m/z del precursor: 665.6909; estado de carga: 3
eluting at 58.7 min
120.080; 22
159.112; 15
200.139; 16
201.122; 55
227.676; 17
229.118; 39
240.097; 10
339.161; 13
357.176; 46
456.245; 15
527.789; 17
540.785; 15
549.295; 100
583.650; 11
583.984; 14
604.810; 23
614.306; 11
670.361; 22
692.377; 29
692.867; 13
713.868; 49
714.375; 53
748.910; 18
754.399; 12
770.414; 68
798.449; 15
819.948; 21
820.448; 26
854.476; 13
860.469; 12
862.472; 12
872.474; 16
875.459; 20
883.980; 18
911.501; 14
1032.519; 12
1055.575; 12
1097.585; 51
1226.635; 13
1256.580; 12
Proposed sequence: VEQVLSLEPQHELK(+43.01)FR (65%)
Peak assignments:
m/z 120.08: imm. F
m/z 201.12: a2
m/z 229.12: b2
m/z 339.16: b3-H2O
m/z 357.18: b3
m/z 456.25: b4
m/z 540.79: y8-NH3++
m/z 549.30: y8++
m/z 604.81: y9-H2O++
m/z 670.36: y10++
m/z 713.87: y11++
m/z 714.38: y11++ 13C
m/z 770.41: y12++
m/z 819.95: y13++
m/z 820.45: y13++ 13C
m/z 872.47: y6
m/z 875.46: y14-NH3++
m/z 883.98: y14++
m/z 1097.59: y8
m/z 1226.64: y9

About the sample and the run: The sample under study is from Homo sapiens. The sample: material: colon biopsy tissue; clinical group: severe ulcerative colitis; treatment: none (no infliximab history). The digesting enzyme was trypsin. Fragmentation by HCD; spectra measured on Orbitrap Exploris 480.